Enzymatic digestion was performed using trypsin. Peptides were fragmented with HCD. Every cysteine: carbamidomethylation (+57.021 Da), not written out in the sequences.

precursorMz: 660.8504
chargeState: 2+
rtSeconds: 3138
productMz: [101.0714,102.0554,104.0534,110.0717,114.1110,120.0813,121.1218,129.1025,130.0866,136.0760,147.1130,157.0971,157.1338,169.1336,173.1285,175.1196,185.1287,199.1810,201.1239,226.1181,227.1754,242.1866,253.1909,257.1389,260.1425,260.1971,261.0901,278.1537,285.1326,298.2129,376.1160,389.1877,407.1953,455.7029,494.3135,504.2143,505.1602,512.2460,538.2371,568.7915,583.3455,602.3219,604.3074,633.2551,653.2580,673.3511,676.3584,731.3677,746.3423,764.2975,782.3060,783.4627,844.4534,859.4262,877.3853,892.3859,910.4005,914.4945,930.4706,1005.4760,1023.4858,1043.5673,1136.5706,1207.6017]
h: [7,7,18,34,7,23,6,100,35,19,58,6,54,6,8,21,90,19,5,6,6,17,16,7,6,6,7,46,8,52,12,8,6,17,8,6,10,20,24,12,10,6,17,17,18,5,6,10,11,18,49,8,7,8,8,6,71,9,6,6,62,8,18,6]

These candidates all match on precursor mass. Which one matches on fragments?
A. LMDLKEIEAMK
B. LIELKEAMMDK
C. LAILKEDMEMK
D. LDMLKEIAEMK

LAILKEDMEMK, choice C. Matching b and y ions: 4 for A, 4 for B, 18 for C and 6 for D.

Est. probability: 0.99
Interpreted peaks:
102.0554,immonium E
104.0534,immonium M
129.1025,y1-H2O
130.0866,y1-NH3
147.1130,y1
157.1338,a2
185.1287,b2
199.1810,int IL-CO
227.1754,int IL
242.1866,int LK
260.1425,y2-H2O
261.0901,int ME
278.1537,y2
298.2129,b3
376.1160,int EDM
389.1877,y3-H2O
407.1953,y3
455.7029,y7++
504.2143,int KEDM
505.1602,int EDME
512.2460,y8++
538.2371,y4
568.7915,y9++
604.3074,y10++
653.2580,y5
764.2975,y6-H2O
782.3060,y6
783.4627,b7
892.3859,y7-H2O
910.4005,y7
914.4945,b8
1005.4760,y8-H2O
1023.4858,y8
1136.5706,y9
1207.6017,y10